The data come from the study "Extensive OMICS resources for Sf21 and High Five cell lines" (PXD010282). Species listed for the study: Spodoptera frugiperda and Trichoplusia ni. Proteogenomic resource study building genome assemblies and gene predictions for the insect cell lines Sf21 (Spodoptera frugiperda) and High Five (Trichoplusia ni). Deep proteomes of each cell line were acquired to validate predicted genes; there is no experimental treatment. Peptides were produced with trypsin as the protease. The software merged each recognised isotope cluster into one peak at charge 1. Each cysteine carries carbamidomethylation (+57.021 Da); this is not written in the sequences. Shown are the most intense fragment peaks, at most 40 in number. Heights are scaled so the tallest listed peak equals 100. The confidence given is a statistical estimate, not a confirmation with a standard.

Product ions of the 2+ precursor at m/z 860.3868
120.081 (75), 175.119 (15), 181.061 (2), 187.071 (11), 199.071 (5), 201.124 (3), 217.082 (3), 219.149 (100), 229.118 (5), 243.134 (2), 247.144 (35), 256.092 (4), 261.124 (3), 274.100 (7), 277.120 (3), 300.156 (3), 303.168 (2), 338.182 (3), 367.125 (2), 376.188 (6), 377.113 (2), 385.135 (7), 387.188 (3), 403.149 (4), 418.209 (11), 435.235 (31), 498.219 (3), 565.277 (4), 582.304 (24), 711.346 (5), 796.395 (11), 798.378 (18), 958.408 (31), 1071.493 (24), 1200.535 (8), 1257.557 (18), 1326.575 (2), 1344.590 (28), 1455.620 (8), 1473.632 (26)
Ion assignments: [(175.119, "y1 +R"), (338.182, "y2 +Y"), (435.235, "y3 +P"), (582.304, "y4 +F"), (711.346, "y5 +E"), (798.378, "y6 +S"), (958.408, "y7 +C"), (1071.493, "y8 +L"), (1200.535, "y9 +E"), (1257.557, "y10 +G"), (1344.590, "y11 +S"), (1473.632, "y12 +E"), (247.144, "b2 +FV"), (376.188, "b3 +E"), (418.209, "y3-17"), (565.277, "y4-17"), (1326.575, "y11-18"), (1455.620, "y12-18"), (219.149, "a2"), (187.071, "int. GE"), (199.071, "int. ES-18"), (201.124, "int. VE-28"), (217.082, "int. ES"), (229.118, "int. VE"), (243.134, "int. EL"), (261.124, "int. PY"), (277.120, "int. EF"), (300.156, "int. GEL"), (377.113, "int. CSE"), (387.188, "int. SGEL"), (403.149, "int. ESGE"), (120.081, "F immonium")]
Suggested sequence: FVESGELCSEFPYR (0.99)
Modified residues: only the fixed ones
Chemical formula: C77H110N18O25S
Monoisotopic mass: 1718.7610 Da
Error: -1.1 ppm
Intensity explained: 93%
Backbone bonds with an ion: 12 of 13
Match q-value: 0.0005
Observed mass: 1718.759 Da
Residues whose order the peaks leave open: F1-V2